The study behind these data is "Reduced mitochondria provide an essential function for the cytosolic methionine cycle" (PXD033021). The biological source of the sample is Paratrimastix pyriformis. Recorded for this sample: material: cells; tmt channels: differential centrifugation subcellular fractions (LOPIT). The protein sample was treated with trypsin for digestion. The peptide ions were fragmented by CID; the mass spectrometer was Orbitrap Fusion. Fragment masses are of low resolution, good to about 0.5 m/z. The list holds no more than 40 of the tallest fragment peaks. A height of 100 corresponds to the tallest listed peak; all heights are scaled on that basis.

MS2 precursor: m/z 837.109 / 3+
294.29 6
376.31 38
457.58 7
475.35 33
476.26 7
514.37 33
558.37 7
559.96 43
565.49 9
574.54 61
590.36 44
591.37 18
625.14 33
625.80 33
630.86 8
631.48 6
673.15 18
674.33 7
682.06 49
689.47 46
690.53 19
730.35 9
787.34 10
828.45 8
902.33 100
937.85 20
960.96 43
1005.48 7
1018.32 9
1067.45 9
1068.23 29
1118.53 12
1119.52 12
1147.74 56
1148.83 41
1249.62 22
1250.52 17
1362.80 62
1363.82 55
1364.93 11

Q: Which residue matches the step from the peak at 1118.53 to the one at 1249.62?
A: The gap equals 131.09 and corresponds to methionine (M), which has a residue mass of 131.04.

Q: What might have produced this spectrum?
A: {"(+229.16)-ENAGEDC(+57.02)LMLPLTFVDVK(+229.16)": 0.99}

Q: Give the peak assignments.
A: 376.31 y1 +K(+229.16) | 475.35 y2 +V | 590.36 y3 +D | 689.47 y4 +V | 1147.74 y8 | 574.54 y8++ | 630.86 y9++ +L | 730.35 b5 | 1005.48 b7 +DC(+57.02) | 1118.53 b8 +L | 559.96 b8++ | 1249.62 b9 +M | 625.14 b9++ | 1362.80 b10 +L | 682.06 b10++ | 787.34 b12++ +PL | 960.96 b15++ +TFV | 1018.32 b16++ +D | 476.26 y2 iso1 | 591.37 y3 iso1 | 690.53 y4 iso1 | 1148.83 y8 iso1 | 1250.52 b9 iso1 | 1363.82 b10 iso1